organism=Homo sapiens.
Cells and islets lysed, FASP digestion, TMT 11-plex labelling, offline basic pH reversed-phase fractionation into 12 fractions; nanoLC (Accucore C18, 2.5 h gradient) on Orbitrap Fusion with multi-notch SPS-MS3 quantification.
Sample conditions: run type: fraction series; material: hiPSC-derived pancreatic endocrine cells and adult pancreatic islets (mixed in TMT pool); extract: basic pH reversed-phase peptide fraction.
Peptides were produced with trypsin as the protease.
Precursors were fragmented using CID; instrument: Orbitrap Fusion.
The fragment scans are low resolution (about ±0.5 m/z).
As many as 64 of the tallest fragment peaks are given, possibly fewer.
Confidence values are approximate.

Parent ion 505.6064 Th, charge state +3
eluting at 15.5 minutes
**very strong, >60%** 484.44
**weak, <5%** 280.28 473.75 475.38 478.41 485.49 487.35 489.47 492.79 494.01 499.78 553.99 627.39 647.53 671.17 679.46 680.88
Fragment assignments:
553.99,b6++
489.47,b5++
Best candidate: (+229.16)-K(+229.16)M(+15.99)GGEEFSR
Estimated probability: 90%
Calculated monoisotopic mass: 1513.7965 Da
Error: +0.6 ppm
Intensity explained: 4%
Backbone bonds with an ion: 2 of 8
From protein: Atlastin-1 (ATL1, Q8WXF7)
Position in protein: 407-415
Species: Homo sapiens
Precursor neutral mass: 1513.797 Da